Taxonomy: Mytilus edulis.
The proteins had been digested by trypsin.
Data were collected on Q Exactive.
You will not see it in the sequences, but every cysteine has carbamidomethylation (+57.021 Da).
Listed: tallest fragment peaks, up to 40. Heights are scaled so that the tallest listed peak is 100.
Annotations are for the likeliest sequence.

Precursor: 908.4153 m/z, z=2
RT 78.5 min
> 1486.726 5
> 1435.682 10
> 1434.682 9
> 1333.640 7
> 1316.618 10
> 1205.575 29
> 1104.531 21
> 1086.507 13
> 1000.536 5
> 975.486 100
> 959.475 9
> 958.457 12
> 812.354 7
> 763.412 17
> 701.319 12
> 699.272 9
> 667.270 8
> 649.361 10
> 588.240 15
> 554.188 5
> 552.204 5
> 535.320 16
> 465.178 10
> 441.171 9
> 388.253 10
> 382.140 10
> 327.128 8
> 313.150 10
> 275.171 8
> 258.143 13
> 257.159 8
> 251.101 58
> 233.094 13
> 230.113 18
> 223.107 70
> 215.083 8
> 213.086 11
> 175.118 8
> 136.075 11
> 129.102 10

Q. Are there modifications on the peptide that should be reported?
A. No.

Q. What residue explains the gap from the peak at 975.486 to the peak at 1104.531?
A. Between the peaks lies a gap of 129.045, matching glutamate (E), for which the residue mass is 129.043.

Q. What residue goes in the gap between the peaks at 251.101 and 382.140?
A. The gap is 131.039, which matches methionine (M), residue mass 131.040.

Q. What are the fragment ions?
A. 975.486 y8, 223.107 a2, 251.101 b2, 1205.575 y10, 1104.531 y9, 230.113 TQ internal, 763.412 y6, 535.320 y4, 588.240 PDNNF internal, 233.094 b2-H2O, 258.143 y2-NH3, 1086.507 y9-H2O, 958.457 y8-NH3, 701.319 PDNNFL internal, 136.075 imm(Y), 213.086 PD internal, 1435.682 y12 M+1, 1316.618 y11-NH3, 129.102 y1-H2O, 465.178 b4-H2O, 382.140 b3, 388.253 y3, 649.361 y5, 1434.682 y12, 441.171 PDNN internal, 257.159 y2-H2O, 275.171 y2, 327.128 PDN internal, 1333.640 y11

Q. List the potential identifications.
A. SYMTQTEPDNNFLQK
Chance of being right: 99%

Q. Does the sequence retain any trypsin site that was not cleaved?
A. No missed cleavages.